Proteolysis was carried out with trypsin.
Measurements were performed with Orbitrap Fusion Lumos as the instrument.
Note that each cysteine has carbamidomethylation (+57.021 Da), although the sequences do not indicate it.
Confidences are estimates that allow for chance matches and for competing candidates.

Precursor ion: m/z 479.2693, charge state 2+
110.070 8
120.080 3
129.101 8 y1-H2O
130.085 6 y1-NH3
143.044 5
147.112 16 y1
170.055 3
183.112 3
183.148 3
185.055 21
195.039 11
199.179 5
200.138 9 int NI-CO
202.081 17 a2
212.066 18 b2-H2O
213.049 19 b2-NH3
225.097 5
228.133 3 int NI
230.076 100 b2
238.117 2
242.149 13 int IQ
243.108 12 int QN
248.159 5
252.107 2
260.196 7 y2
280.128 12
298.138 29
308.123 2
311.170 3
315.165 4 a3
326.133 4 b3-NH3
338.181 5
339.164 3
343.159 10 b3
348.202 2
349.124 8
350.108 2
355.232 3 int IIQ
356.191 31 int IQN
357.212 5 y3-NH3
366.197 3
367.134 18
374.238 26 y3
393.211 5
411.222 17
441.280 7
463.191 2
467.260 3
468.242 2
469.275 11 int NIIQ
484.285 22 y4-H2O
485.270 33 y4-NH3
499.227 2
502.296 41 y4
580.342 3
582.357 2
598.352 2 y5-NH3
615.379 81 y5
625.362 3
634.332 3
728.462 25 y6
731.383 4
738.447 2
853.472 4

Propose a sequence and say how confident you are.
DNIIQNIK
Conf.: 99%